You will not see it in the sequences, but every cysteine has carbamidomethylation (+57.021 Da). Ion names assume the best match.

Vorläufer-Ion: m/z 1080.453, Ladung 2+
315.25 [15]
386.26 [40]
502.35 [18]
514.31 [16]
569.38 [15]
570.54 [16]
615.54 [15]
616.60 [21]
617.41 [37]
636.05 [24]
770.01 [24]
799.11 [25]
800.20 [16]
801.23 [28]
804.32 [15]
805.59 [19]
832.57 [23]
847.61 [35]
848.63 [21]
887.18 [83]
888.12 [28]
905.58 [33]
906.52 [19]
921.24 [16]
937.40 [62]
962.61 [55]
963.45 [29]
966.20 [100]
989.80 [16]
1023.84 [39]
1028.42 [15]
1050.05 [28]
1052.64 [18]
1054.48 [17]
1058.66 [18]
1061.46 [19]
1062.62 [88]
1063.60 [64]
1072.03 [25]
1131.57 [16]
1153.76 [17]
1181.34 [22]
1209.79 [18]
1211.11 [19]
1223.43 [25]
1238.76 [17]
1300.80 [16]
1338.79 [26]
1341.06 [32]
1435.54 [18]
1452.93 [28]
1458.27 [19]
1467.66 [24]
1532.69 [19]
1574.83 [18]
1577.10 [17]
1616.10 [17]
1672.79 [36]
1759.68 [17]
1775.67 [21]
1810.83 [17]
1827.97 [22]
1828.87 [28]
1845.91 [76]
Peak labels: 315.25 (y3 +PAK); 386.26 (y4 +A); 514.31 (y5 +Q); 905.58 (y9); 962.61 (y10 +G); 1338.79 (y13 +DNF); 1452.93 (y14 +N); 1672.79 (y16 +GY); 1759.68 (y17 +S); 966.20 (y20++ +GGG); 1023.84 (y21++ +D); 937.40 (b10); 1532.69 (b16); 1845.91 (b19 +NQA); 804.32 (b9-H2O); 805.59 (b9-NH3); 1828.87 (b19-NH3); 906.52 (y9 13C); 963.45 (y10 13C)
Call: NDGGGSGYNDNFGGGYNQAPAK [99%]
PTMs: none | Formula: C90H126N28O35 | Calculated mass: 2158.8940 Da | Explained intensity: 38% | Bond coverage: 13 of 21 | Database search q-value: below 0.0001 | From protein: Single-stranded DNA-binding protein (ssb, A0AAC9W251) | Taxon: Eubacterium limosum | Order taken from the database: G7-Y8, N11-F12, G14-Y16, P20-K22

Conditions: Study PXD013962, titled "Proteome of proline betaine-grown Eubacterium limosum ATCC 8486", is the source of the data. Sample from Eubacterium limosum. Experimental condition: strain: ATCC 8486; material: cells; medium: defined medium with 50 mM proline betaine; treatment: growth substrate proline betaine. Proteins were proteolysed with trypsin. Instrument of acquisition: Orbitrap Fusion. MS2 resolution: low (0.5 m/z tolerance).